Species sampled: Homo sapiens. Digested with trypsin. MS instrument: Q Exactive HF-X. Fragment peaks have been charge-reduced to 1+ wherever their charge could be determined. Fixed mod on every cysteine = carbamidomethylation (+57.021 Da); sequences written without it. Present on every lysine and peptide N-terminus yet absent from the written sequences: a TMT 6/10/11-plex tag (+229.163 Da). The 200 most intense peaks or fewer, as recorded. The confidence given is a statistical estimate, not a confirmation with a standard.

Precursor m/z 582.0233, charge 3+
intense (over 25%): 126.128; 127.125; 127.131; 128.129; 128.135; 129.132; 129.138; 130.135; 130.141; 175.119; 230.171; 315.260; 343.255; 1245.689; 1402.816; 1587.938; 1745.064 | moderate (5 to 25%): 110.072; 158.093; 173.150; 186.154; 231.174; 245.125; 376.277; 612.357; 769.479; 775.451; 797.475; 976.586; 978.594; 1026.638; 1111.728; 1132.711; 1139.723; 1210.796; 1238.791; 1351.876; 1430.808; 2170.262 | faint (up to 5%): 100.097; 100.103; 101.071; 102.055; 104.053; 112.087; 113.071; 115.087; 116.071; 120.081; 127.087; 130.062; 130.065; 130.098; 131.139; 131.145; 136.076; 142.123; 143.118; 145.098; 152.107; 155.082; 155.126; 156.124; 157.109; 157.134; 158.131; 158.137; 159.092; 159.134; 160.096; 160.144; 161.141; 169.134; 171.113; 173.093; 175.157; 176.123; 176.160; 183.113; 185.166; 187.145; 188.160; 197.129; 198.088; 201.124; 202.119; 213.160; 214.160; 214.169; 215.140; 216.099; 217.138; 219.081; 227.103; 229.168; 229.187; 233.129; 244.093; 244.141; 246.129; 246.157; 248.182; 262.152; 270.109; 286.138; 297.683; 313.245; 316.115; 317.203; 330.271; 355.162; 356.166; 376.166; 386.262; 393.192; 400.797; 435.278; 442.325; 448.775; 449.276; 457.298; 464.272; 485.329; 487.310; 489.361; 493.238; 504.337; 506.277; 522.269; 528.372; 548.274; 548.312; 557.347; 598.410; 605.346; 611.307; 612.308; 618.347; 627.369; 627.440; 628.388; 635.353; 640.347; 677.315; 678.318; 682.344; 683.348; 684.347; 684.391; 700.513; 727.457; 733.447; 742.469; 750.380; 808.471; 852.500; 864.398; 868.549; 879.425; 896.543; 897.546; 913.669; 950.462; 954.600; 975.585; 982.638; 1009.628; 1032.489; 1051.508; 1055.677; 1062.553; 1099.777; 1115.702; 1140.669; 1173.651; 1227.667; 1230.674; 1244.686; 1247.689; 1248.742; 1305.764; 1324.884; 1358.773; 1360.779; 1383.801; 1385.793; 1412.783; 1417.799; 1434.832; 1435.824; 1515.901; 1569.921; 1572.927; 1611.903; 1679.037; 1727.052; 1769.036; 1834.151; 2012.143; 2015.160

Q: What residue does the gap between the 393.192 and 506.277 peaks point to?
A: The distance between the peaks is 113.085, which fits the residue mass of leucine or isoleucine (L/I), 113.084.

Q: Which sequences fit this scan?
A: LPGDKGLVLMSR
Conf.: secure

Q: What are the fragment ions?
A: immonium M (104.053) | immonium R-NH3 (112.087) | tag reporter (126.128) | tag reporter (127.125) | tag reporter (127.131) | tag reporter (128.129) | tag reporter (128.135) | tag reporter (129.132) | tag reporter (129.138) | tag reporter (130.135) | tag reporter (130.141) | tag reporter (131.139) | tag reporter (131.145) | y1-H2O (157.109) | y1-NH3 (158.093) | y1 (175.119) | y1 iso1 (176.123) | cleaved tag (230.171) | cleaved tag iso1 (231.174) | y2-H2O (244.141) | y2-NH3 (245.125) | y2-NH3 iso1 (246.129) | y2 (262.152) | internal-PGD (270.109) | a1 (315.260) | b1 (343.255) | y3-NH3 (376.166) | y3 (393.192) | y4 (506.277) | internal-KGL (528.372) | y5 (605.346) | b4 (612.357) | internal-PGDK (627.369) | internal-KGLV (627.440) | internal-PGDKG (684.391) | b10-NH3 2+ (733.447) | y7 (775.451) | internal-PGDKGL (797.475) | b6 (1026.638) | a7 (1111.728) | y8 (1132.711) | b7 (1139.723) | a8 (1210.796) | b8 (1238.791) | b9 (1351.876) | y11-H2O (1383.801)